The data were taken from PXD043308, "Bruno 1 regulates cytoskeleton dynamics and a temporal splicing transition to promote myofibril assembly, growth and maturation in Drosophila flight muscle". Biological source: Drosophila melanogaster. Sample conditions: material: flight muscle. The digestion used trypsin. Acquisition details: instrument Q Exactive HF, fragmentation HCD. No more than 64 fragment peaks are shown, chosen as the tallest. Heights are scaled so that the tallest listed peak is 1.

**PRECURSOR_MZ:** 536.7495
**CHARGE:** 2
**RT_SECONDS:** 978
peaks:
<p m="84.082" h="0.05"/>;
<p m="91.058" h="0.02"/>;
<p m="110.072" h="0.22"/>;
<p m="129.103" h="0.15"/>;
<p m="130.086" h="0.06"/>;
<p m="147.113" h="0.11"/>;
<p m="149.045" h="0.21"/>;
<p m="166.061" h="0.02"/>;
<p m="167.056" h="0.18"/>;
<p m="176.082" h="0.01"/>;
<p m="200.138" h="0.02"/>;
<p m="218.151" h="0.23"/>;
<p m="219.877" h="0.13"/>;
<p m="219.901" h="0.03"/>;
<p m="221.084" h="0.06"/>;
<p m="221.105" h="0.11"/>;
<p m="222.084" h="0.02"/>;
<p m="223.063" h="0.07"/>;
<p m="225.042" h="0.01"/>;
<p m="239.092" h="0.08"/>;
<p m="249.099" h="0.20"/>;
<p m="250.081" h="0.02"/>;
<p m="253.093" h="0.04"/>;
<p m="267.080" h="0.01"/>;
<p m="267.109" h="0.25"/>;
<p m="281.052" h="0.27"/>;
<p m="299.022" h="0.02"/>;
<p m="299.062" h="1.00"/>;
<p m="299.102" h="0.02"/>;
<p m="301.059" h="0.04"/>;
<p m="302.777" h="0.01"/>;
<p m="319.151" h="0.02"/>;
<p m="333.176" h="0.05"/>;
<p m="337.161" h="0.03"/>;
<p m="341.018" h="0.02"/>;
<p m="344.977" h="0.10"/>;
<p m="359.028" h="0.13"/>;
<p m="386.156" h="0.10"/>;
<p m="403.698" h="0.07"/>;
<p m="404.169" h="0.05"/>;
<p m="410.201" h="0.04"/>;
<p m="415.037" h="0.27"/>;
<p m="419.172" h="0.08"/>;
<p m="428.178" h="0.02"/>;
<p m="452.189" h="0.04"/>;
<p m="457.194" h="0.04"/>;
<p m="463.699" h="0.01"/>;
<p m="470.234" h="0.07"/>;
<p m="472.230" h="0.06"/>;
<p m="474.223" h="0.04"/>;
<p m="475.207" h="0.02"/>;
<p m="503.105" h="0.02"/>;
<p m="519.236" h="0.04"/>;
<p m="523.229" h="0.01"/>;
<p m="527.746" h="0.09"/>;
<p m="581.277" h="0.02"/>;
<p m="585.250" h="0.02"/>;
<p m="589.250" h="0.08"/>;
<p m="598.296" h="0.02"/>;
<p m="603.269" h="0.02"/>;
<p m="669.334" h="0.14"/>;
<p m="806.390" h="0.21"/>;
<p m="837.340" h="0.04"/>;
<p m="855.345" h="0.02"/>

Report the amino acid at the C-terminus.
K, lysine.

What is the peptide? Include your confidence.
1) EHHAQHDAK 0.99

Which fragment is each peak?
84.08,K-NH3 immonium
110.07,H immonium
129.10,y1-H2O
130.09,y1-NH3
147.11,y1
200.14,y2-H2O
218.15,y2
249.10,b2-H2O
267.11,b2
333.18,y3
337.16,int HAQ
386.16,b3-H2O
403.70,y7(2+)
404.17,b3
419.17,b7-H2O(2+)
428.18,b7(2+)
452.19,int AQHD
457.19,b4-H2O
463.70,b8(2+)
470.23,y4
472.23,y8(2+)
474.22,int HHAQ
475.21,b4
527.75,precursor-H2O(2+)
581.28,y5-NH3
585.25,b5-H2O
598.30,y5
603.27,b5
669.33,y6
806.39,y7
837.34,b7-H2O
855.35,b7

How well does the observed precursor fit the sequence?
Expected m/z 536.7496; deviation -0.1 ppm.

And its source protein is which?
GEO10187p1 (Dmel\CG14483, Q4QPR8), residues 60 to 68.

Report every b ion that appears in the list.
b2, b3, b4, b5, b7 and b8.

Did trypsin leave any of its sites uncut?
No site was missed.